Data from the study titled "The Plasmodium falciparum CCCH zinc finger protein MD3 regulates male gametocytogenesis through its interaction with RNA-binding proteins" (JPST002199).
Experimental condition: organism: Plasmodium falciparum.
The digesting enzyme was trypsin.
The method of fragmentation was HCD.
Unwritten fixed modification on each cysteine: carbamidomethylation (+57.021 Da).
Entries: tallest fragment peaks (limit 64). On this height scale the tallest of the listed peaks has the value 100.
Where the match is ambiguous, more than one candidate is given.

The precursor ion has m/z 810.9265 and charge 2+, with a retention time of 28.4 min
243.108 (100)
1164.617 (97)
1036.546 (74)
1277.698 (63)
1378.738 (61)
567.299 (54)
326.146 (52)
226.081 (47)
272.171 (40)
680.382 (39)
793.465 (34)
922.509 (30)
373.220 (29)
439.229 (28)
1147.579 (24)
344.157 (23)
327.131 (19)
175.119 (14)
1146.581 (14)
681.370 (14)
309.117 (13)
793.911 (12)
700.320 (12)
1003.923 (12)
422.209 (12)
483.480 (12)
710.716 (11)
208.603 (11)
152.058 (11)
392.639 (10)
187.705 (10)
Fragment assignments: 175.119 -> y(1); 272.171 -> y(2); 373.220 -> y(3); 567.299 -> y(5); 680.382 -> y(6); 793.465 -> y(7); 922.509 -> y(8); 1036.546 -> y(9); 1164.617 -> y(10); 1277.698 -> y(11); 1378.738 -> y(12); 243.108 -> b(2); 344.157 -> b(3); 1147.579 -> y(10)-NH3; 681.370 -> y(12)-NH3++; 226.081 -> b(2)-NH3; 326.146 -> b(3)-H2O; 327.131 -> b(3)-NH3; 439.229 -> b(4)-H2O
Peptide call: NQTLQNEILGHTPR
Confidence: firm
Modified residues: none
Monoisotopic mass: 1619.8380 Da
Precursor error: +0.3 ppm
Intensity explained: 86%
Bonds covered: 11 of 13
Order not shown by the fragments: N1-Q2, G10-H11